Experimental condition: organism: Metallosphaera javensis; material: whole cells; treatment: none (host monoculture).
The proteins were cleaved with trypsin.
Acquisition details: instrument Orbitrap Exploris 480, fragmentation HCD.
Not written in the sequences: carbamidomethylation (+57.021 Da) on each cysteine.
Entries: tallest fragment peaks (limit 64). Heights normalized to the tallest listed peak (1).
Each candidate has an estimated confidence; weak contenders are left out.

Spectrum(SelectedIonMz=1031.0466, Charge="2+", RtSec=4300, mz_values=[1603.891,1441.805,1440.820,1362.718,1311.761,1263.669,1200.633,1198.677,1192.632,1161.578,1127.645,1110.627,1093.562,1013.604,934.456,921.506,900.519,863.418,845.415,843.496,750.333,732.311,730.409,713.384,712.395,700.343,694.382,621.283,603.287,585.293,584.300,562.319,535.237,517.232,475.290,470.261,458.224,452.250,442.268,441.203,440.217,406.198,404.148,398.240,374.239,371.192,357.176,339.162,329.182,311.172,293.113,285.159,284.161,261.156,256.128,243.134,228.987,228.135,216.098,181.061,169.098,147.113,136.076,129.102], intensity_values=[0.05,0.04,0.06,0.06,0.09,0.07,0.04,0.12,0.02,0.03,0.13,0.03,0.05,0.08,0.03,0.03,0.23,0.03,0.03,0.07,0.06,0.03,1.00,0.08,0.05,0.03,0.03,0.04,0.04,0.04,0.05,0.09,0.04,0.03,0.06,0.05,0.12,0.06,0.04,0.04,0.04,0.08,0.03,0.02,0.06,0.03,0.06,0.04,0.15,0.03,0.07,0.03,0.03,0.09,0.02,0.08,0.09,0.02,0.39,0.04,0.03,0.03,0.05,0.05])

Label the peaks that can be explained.
  147.113 y1 +K
  261.156 y2 +N
  374.239 y3 +L
  475.290 y4 +T
  562.319 y5 +S
  730.409 y7 +PA
  843.496 y8 +I
  900.519 y9 +G
  1013.604 y10 +L
  1127.645 y11 +N
  1198.677 y12 +A
  1311.761 y13 +L
  1440.820 y14 +E
  1603.891 y15 +Y
  216.098 b2 +SQ
  329.182 b3 +L
  458.224 b4 +E
  621.283 b5 +Y
  750.333 b6 +E
  863.418 b7 +L
  934.456 b8 +A
  1161.578 b10 +NL
  129.102 y1-H2O
  712.395 y7-H2O
  713.384 y7-NH3
  1110.627 y11-NH3
  311.172 b3-H2O
  440.217 b4-H2O
  441.203 b4-NH3
  603.287 b5-H2O
  732.311 b6-H2O
  845.415 b7-H2O
  169.098 internal PA
  228.135 internal NL
  243.134 internal LE
  256.128 internal PAS
  285.159 internal NLG
  293.113 internal EY
  357.176 internal PAST
  371.192 internal QLE
  398.240 internal NLGI
  406.198 internal LEY
  470.261 internal PASTL
  535.237 internal LEYE
  136.076 imm(Y)

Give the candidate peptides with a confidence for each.
SQLEYELANLGIPASTLNK, 99%

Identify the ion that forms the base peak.
Ion y7 is the peak at m/z 730.409: the last 7 residues (PASTLNK), charge 1+.

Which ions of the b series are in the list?
b2, b3, b4, b5, b6, b7, b8 and b10.